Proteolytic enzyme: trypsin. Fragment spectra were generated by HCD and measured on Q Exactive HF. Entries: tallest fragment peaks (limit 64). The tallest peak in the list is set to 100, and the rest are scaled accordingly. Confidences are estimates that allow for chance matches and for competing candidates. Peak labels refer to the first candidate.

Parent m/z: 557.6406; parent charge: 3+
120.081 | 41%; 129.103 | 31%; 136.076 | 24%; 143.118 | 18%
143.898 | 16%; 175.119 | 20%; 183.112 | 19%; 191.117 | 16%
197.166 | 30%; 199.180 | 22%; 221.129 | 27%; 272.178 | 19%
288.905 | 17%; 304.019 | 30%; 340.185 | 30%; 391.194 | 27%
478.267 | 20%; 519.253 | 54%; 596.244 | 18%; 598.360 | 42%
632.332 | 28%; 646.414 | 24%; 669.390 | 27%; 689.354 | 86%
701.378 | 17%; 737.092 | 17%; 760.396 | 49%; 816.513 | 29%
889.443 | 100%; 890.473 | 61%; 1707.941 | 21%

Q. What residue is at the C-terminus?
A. That is arginine (R).

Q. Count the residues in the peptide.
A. Its length is 16 residues.

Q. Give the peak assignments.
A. 175.119 is y1 +R, 391.194 is y3 +SE, 519.253 is y4 +Q, 632.332 is y5 +I, 689.354 is y6 +G, 760.396 is y7 +A, 889.443 is y8 +E, 669.390 is b7, 183.112 is b2-H2O

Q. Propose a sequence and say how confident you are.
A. ISGLGQLIEAGIQSER (0.99)